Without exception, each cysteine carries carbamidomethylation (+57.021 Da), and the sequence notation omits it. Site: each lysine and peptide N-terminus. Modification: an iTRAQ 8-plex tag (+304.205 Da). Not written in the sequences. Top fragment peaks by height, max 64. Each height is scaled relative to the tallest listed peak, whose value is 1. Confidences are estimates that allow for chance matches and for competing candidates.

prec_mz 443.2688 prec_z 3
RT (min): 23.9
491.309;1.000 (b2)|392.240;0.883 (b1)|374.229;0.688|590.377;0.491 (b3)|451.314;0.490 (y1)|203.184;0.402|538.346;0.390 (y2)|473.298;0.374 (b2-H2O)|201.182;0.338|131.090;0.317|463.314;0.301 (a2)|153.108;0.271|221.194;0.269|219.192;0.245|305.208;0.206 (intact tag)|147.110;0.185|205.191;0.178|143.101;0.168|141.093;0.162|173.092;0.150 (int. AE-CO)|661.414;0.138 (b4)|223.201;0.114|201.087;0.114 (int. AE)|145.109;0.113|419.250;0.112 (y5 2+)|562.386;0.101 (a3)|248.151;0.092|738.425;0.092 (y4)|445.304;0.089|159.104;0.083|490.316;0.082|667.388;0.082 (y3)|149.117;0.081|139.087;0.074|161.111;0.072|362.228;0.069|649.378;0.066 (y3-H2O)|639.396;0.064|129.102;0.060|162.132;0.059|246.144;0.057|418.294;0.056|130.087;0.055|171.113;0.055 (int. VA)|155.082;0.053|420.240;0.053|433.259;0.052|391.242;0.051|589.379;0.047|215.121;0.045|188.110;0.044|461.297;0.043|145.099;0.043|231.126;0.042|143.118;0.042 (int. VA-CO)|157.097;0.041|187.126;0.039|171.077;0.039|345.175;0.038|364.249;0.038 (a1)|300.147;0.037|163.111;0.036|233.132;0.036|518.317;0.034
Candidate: SVVAESK (confident)
Molecular formula: C44[13C]14H102N14[15N]2O18; Intensity explained: 50%; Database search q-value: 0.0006

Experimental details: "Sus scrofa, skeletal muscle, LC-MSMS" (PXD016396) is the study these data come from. The analysed material came from Sus scrofa domesticus. Weaned piglets were fed a control diet (1.31% lysine), a lysine-deficient diet (0.83%), or a lysine-deficient diet followed by rescue with the control level, to test whether satellite cells and the mTORC1 pathway mediate lysine-driven muscle growth. Longissimus dorsi muscle from day 28 was analysed by 8-plex iTRAQ proteomics, with the three diet groups multiplexed in each run. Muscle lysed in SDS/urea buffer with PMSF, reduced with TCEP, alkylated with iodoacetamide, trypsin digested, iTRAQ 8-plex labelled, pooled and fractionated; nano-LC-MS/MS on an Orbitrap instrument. The sample: run type: fraction series; strain: Duroc x Landrace x Large White crossbred; material: longissimus dorsi skeletal muscle; multiplexed diets: control (1.31% lysine), lysine deficiency (0.83% lysine), lysine rescue, pooled reference; fraction: 8. Digest: trypsin. Acquired on Orbitrap Fusion with HCD.